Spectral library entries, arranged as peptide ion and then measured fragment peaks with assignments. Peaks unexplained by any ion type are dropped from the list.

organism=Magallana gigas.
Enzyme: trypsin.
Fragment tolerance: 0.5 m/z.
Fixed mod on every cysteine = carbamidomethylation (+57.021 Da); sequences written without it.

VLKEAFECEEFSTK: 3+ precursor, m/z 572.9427
185.18 6 a2
213.21 7 b2
335.29 5 y3
409.39 11 b7²⁺
450.91 19 y7²⁺
482.36 9 y4
483.42 3 y4 iso1
489.49 8 b8²⁺
515.45 10 y8²⁺
554.00 14 b9²⁺
588.92 13 y9²⁺
611.37 12 y5
612.36 4 y5 iso1
618.48 5 b10²⁺
688.70 24 y11²⁺
740.39 16 y6
741.47 7 y6 iso1
753.05 100 y12²⁺
809.60 16 y13²⁺
817.50 8 b7
818.52 4 b7 iso1
900.40 14 y7
901.38 7 y7 iso1
How sure: almost certain

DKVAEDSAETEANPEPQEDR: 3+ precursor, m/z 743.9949
315.25 5 a3
322.83 8 y5²⁺
343.34 4 b3
435.85 77 y7²⁺
492.81 25 y8²⁺
543.29 10 b5
579.21 12 b11-H2O²⁺
588.48 10 b11²⁺
614.97 15 b12-H2O²⁺
623.82 34 b12²⁺
644.28 60 y5
658.32 8 b6
671.90 30 b13-H2O²⁺
681.02 71 b13²⁺
729.18 10 b14²⁺
773.43 11 y6
793.99 19 b15²⁺
816.47 5 b8
852.39 10 y7-H2O
870.37 100 y7
871.43 53 y7 iso1
945.46 8 b9
984.39 25 y8
985.52 12 y8 iso1
1046.56 5 b10
1055.44 7 y9
1056.60 4 y9 iso1
1175.58 9 b11
1176.71 6 b11 iso1
1246.47 12 b12
1247.48 5 b12 iso1
1360.61 21 b13
1361.67 15 b13 iso1
How sure: almost certain

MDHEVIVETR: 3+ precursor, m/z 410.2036
175.11 11 y1
252.78 45 y4²⁺
276.26 40 y2
309.34 17 y5²⁺
363.33 57 b6²⁺
405.25 25 y3
486.28 7 y4-H2O
504.29 100 y4
505.27 19 y4 iso1
549.41 24 y9²⁺
612.24 38 b5
613.20 13 b5 iso1
617.39 11 y5
618.35 5 y5 iso1
725.34 37 b6
726.35 12 b6 iso1
How sure: almost certain